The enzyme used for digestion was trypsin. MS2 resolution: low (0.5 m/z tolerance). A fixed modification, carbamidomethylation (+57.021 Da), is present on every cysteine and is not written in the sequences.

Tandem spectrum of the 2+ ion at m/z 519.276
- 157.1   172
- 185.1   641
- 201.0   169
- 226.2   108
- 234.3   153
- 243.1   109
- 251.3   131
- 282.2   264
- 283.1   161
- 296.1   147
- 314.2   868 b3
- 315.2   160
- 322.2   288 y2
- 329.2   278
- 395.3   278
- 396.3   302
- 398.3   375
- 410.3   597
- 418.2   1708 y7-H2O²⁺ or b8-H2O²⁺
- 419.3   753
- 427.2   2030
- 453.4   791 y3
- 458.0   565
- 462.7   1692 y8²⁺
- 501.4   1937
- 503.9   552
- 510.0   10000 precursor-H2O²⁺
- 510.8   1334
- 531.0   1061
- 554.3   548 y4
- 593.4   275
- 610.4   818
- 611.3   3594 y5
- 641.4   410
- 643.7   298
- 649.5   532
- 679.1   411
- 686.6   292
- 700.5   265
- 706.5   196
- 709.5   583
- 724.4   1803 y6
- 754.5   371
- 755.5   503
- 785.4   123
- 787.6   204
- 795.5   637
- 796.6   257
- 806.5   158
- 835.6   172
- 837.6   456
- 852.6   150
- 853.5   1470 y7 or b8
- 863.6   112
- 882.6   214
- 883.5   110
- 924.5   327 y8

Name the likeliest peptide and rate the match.
IAELGTMHR(+10)
Est. probability: 98%

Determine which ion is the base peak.
Assignment for m/z 510.0: precursor-H2O²⁺, i.e. the whole peptide after loss of water.

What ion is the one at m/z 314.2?
m/z 314.2, ion b3, the first 3 residues (IAE), charge 1+.